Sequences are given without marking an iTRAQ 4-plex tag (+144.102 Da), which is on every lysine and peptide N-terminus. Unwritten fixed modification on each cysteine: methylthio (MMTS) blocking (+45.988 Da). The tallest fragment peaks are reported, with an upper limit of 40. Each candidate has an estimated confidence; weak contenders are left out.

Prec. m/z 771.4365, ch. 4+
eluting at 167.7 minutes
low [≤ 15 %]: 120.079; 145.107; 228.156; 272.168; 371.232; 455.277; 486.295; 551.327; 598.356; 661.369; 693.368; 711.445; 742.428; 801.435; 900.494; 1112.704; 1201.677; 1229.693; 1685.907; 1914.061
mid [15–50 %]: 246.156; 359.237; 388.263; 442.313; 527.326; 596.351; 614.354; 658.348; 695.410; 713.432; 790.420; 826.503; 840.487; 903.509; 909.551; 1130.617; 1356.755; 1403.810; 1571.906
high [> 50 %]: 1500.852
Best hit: TIPASVLTLEDLNAPGSFKEIINVPR [99%]
Mods: only the fixed ones | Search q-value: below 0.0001 | Stretches of unproven order: P3-A4, T8-E10, D11-L12, G16-F18, I22-N23, P25-R26
Peak assignments: imm F at 120.079, intact tag at 145.107, b1+ at 246.156, y2+ at 272.168, b2+ at 359.237, y3+ at 371.232, b4+ at 527.326, b5-H2O+ at 596.351, y5+ at 598.356, b5+ at 614.354, PGSFK internal at 661.369, b6-H2O+ at 695.410, y6+ at 711.445, b6+ at 713.432, y12-NH3++ at 742.428, PGSFKE internal at 790.420, b7+ at 826.503, y7+ at 840.487, b8-H2O+ at 909.551, y8+ at 1112.704, b23++ at 1356.755, y11+ at 1403.810, y12+ at 1500.852, y13+ at 1571.906, y14+ at 1685.907, y16+ at 1914.061

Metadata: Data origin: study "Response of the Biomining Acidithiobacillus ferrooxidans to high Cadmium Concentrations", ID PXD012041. Organism of origin: Acidithiobacillus ferrooxidans ATCC 53993. Sample details: strain: ATCC 53993; material: cells; itraq mix: control (114), adapted to 100 mM CdSO4 (115), 60 min shock in 75 mM CdSO4 (116). Digested with trypsin. Acquired on TripleTOF 5600.